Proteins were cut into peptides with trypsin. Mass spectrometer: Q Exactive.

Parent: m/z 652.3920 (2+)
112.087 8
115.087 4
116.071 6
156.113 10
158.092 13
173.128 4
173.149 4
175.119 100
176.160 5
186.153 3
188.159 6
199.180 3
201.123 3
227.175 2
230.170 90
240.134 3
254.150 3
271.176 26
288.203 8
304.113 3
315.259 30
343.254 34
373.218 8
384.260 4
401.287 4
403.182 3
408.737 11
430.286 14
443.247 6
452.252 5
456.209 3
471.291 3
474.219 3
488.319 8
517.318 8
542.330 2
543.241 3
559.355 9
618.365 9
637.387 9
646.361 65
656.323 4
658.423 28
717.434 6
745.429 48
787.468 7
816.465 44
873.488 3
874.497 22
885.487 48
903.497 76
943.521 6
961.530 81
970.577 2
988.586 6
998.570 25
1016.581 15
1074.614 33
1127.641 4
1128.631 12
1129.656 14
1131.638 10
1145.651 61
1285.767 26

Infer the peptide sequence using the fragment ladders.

The precursor at m/z 652.3920, charge 2+, has a neutral mass of 1302.769 Da.

y series (read from the C-terminus; start 19.018, water plus a proton):
y1 175.119: +156.101 = R
y2 288.203: +113.084 = L/I
y3 401.287: +113.084 = L/I
y4 488.319: +87.032 = S
y5 559.355: +71.036 = A
y6 658.423: +99.068 = V
y7 787.468: +129.045 = E
y8 874.497: +87.029 = S
y9 961.530: +87.033 = S
MH+ minus the last y ion: 342.25 = L/I with the terminal +229.16

Reading the b ions from the N-terminus, with a proton (1.007) as the start:
b1 343.254: +342.247 = L/I with the terminal +229.16
b2 430.286: +87.032 = S
b3 517.318: +87.032 = S
b4 646.361: +129.043 = E
b5 745.429: +99.068 = V
b6 816.465: +71.036 = A
b7 903.497: +87.032 = S
b8 1016.581: +113.084 = L/I
b9 1129.656: +113.075 = L/I
From: last b ion; to: whole peptide (MH+ - H2O); difference: 156.11 = R

Answer: the peptide is (+229.16)-LSSEVASILR, with calculated mass 1302.771 Da. The steps do not tell L from I, so the letters chosen there are not shown by the ladders.

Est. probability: 99%
Fragment assignments:
112.087  R-NH3 immonium
158.092  y1-NH3
173.128  internal SI-CO
175.119  y1
199.180  internal IL-CO
201.123  internal SI
227.175  internal IL
230.170  cleaved tag
271.176  y2-NH3
288.203  y2
304.113  internal SSE
315.259  a1
343.254  b1
384.260  y3-NH3
401.287  y3
403.182  internal SSEV
430.286  b2
471.291  y4-NH3
488.319  y4
517.318  b3
542.330  y5-NH3
559.355  y5
618.365  a4
646.361  b4
658.423  y6
717.434  a5
745.429  b5
787.468  y7
816.465  b6
874.497  y8
885.487  b7-H2O
903.497  b7
943.521  y9-H2O
961.530  y9
988.586  a8
998.570  b8-H2O
1016.581  b8
1129.656  b9